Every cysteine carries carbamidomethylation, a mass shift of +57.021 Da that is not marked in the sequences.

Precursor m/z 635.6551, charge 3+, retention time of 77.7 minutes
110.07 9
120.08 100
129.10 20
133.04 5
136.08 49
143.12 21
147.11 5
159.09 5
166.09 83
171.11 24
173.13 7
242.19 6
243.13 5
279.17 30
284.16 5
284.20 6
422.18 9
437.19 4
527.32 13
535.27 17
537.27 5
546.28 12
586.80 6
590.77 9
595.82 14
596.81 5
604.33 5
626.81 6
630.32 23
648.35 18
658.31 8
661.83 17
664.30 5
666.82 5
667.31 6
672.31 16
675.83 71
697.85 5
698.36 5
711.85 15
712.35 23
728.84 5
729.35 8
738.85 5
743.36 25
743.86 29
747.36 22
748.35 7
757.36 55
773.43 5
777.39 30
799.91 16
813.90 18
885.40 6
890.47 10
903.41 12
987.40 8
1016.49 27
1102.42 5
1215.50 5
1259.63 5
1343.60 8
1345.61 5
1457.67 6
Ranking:
#1 AVLKDPNDHTVCYLLF 0.99
Modified residues: only the fixed ones
Elemental formula: C87H133N21O25S
Precursor mass error: -3.5 ppm
Share of listed intensity explained: 54%
Bonds covered: 9 of 15
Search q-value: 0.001
Source protein: NADH-cytochrome b5 reductase 3 (Cyb5r3, P20070)
Residues: 193-208
Precursor neutral mass: 1903.943 Da
Assigned peaks: 120.08 [imm. F] | 166.09 [y1] | 675.83 [b12++] | 757.36 [b13++] | 136.08 [imm. Y] | 279.17 [y2] | 171.11 [b2] | 143.12 [a2] | 813.90 [b14++] | 595.82 [b11++] | 527.32 [b5] | 546.28 [b10++] | 110.07 [imm. H] | 748.35 [b13-H2O++] | 284.20 [b3] | 242.19 [internal LK] | 667.31 [b12-NH3++] | 586.80 [b11-H2O++] | 133.04 [imm. C(cam)] | 537.27 [b10-H2O++] | 664.30 [internal PNDHTV] | 666.82 [b12-H2O++]

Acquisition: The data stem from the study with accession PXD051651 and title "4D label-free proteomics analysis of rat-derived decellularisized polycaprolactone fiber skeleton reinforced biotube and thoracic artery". Sampled organism(s): Rattus norvegicus. The sample: material: decellularized polycaprolactone fiber reinforced biotube. Digested with trypsin. The spectra come from Orbitrap Fusion, and fragmentation was by HCD.